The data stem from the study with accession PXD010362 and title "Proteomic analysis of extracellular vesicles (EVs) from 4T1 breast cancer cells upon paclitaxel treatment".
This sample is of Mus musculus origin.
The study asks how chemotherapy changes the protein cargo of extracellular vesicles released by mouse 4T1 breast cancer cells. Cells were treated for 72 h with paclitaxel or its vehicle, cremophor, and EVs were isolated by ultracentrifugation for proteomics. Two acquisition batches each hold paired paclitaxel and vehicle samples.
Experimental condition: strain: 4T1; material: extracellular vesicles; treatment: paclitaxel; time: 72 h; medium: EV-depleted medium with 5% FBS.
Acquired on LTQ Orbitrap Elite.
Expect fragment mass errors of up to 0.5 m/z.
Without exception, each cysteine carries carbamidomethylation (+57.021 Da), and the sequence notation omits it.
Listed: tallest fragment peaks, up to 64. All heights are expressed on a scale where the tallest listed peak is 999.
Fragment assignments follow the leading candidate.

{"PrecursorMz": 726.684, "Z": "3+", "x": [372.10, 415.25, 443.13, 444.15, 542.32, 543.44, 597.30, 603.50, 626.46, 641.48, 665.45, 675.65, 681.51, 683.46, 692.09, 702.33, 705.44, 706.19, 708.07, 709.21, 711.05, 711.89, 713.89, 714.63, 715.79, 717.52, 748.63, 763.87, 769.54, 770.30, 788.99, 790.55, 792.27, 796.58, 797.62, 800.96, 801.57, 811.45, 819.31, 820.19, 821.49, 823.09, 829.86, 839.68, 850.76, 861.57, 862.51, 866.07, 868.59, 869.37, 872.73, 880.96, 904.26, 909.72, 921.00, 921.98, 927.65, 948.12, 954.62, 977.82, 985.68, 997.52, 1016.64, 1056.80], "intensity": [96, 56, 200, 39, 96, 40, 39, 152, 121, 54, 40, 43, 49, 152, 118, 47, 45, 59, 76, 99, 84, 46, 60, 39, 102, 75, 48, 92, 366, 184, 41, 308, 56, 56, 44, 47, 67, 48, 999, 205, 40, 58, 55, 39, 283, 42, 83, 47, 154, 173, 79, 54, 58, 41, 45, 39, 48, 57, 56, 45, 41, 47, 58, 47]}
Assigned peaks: 372.10 = b3; 443.13 = b4; 444.15 = b4 M+1; 542.32 = b5; 543.44 = b5 M+1; 626.46 = b11(2+); 683.46 = y5; 692.09 = b12(2+); 769.54 = y12(2+); 796.58 = y6; 819.31 = y13(2+); 861.57 = b15(2+); 868.59 = y14(2+); 1016.64 = b17(2+)
Hits:
- [Ammonia-loss]-CLDAVVSTRHEMLPEFYK (0.99)
Modifications: ammonia loss on the N-terminus
Calculated mass: 2177.0285 Da
Organism: Mus musculus